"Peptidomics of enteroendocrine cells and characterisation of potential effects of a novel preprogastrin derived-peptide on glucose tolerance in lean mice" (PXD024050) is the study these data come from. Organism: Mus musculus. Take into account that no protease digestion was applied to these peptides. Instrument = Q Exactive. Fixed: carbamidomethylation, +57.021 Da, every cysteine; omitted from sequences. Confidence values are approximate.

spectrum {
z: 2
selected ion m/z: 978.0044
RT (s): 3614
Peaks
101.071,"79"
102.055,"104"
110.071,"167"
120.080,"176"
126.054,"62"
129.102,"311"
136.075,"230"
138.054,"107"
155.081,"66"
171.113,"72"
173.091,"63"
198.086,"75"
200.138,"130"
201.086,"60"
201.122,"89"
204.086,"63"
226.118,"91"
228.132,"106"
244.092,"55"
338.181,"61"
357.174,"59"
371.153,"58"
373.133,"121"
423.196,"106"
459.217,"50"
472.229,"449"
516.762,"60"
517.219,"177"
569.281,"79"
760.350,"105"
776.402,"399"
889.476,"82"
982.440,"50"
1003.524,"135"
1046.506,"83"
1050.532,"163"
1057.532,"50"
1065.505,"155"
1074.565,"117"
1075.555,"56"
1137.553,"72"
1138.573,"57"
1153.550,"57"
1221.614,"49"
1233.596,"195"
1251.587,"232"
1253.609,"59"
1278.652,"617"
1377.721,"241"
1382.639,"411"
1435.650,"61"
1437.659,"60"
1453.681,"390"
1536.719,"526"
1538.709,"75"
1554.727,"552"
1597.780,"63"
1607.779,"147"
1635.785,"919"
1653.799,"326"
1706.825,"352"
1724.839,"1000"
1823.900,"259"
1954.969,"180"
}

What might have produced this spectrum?
RWEPPPSTVSNMATVAVL [secure]

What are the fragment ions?
102.06: Imm-E
155.08: int(AT-H2O)
171.11: int(VA)
173.09: int(AT)
201.12: int(TV)
472.23: b3
516.76: b9-H2O++
569.28: b4
1050.53: b9
1137.55: b10
1233.60: b11-H2O
1382.64: b12
1453.68: b13
1536.72: b14-H2O
1554.73: b14
1635.79: b15-H2O
1653.80: b15
1706.83: b16-H2O
1724.84: b16
1823.90: b17

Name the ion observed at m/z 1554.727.
m/z 1554.727 represents b14, namely the first 14 residues (RWEPPPSTVSNMAT), charge 1+.

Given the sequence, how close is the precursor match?
The m/z calculates to 978.0064, so the error is -2.0 ppm.

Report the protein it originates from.
H-2 class I histocompatibility antigen, K-B alpha chain (H2-K1, P01901), residues 294 to 311.

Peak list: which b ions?
b3, b4, b9, b10, b12, b13, b14, b15, b16 and b17.